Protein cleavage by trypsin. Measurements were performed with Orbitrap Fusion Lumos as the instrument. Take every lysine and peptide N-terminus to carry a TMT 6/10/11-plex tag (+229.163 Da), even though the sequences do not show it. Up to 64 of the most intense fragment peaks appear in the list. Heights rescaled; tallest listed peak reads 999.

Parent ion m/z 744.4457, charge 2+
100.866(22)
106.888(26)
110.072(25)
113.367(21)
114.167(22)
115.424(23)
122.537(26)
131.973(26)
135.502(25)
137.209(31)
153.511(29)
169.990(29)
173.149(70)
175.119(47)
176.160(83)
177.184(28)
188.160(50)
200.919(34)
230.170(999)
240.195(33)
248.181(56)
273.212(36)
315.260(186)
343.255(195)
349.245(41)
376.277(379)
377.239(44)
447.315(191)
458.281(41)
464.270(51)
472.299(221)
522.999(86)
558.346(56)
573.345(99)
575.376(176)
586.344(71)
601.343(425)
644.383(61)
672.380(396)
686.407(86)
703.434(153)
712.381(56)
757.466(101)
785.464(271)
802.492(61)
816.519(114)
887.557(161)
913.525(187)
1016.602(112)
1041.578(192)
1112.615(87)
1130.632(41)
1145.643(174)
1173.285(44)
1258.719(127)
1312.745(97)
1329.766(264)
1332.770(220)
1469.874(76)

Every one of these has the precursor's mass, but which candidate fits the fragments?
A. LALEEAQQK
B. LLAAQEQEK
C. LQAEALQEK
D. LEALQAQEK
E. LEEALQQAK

E, i.e. LEEALQQAK. b and y ion matches: 6 for A, 4 for B, 4 for C, 6 for D and 16 for E.

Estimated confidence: almost certain
Annotation: 230.170 whole tag, 315.260 a1, 343.255 b1, 376.277 y1, 447.315 y2, 472.299 b2, 558.346 y3-NH3, 573.345 a3, 575.376 y3, 601.343 b3, 644.383 a4, 672.380 b4, 686.407 y4-NH3, 703.434 y4, 757.466 a5, 785.464 b5, 816.519 y5, 887.557 y6, 913.525 b6, 1016.602 y7, 1041.578 b7, 1112.615 b8, 1145.643 y8